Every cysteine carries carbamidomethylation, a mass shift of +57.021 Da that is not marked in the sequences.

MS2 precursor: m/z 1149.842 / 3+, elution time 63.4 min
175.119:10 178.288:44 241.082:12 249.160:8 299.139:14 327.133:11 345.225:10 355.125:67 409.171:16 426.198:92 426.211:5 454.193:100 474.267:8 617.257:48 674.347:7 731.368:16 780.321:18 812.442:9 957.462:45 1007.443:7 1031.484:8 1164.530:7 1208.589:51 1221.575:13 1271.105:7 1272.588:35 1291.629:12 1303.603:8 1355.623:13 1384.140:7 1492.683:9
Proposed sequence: [Gln->pyro-Glu]-QENVYYYITTLNENYHM[Oxidation]PAM[Oxidation]PEGAEEGIR, 90%
PTMs: cyclisation to pyroglutamate on the N-terminus, oxidation on M17 and oxidation on M20 | Elemental formula: C151H219N37O52S2 | Explained intensity: 77% | Observed mass: 3446.504 Da | Order not fixed by the main ion series: Q1-E2, Y7-M17, P18-M20, P21-E22, A24-E25, G27-I28
Annotated peaks:
175.119 10 y(1)+
178.288 44 none
241.082 12 b(2)+
249.160 8 none
299.139 14 none
327.133 11 a(3)+
345.225 10 y(3)+
355.125 67 b(3)+
409.171 16 none
426.198 92 a(4)+
426.211 5 none
454.193 100 b(4)+
474.267 8 y(4)+
617.257 48 b(5)+
674.347 7 y(6)+
731.368 16 y(7)+
780.321 18 b(6)+
812.442 9 none
957.462 45 y(9)+
1007.443 7 none
1031.484 8 none
1164.530 7 none
1208.589 51 y(12)-CH4SO+
1221.575 13 none
1271.105 7 none
1272.588 35 y(12)+
1291.629 12 none
1303.603 8 none
1355.623 13 y(13)-CH4SO+
1384.140 7 none
1492.683 9 y(14)-CH4SO+

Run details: The sample under study is from Escherichia coli. Recorded for this sample: run type: fraction series; strain: K12; material: affinity pull-down eluate from cell lysate; genotype: SPA-tagged yacL; treatment: anti-FLAG pull-down, bait YacL; extract: sulfo-SDA crosslinked tryptic peptides, peptide size exclusion fraction; fraction: SEC fraction 06. Digestion was done with trypsin. Data were collected on Orbitrap Fusion Lumos.